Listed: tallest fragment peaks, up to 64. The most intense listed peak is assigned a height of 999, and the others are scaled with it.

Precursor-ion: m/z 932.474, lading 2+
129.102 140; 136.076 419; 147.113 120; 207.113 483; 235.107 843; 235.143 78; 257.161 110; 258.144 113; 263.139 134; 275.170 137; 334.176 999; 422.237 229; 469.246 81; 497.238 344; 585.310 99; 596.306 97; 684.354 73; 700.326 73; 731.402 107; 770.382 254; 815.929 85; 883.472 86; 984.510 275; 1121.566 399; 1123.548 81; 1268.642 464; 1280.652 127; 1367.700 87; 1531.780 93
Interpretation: SFVYVFHTLGQYFQK
Posterior probability: 99%
Theoretical neutral mass: 1862.9356 Da
Cleavages seen: 12 of 14
Source protein: Transmembrane glycoprotein NMB (Gpnmb, Q99P91)
Protein positions: 172-186
Taxon: Mus musculus
Annotation:
129.102 140 y1-H2O; 136.076 419 imm(Y); 147.113 120 y1; 207.113 483 a2; 235.107 843 b2; 235.143 78 internal VY-CO; 257.161 110 y2-H2O; 258.144 113 y2-NH3; 263.139 134 internal VY; 275.170 137 y2; 334.176 999 b3; 422.237 229 y3; 469.246 81 a4; 497.238 344 b4; 585.310 99 y4; 596.306 97 b5; 684.354 73 y11++; 700.326 73 unassigned; 731.402 107 unassigned; 770.382 254 y6; 815.929 85 unassigned; 883.472 86 y7; 984.510 275 y8; 1121.566 399 y9; 1123.548 81 unassigned; 1268.642 464 y10; 1280.652 127 unassigned; 1367.700 87 y11; 1531.780 93 unassigned

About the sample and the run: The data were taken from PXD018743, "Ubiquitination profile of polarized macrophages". Sample from Mus musculus. Sample details: material: macrophages; treatment: interleukin-4; extract: K-ε-GG ubiquitin remnant peptide enrichment. Digestion: trypsin. Data were collected with HCD fragmentation on Q Exactive.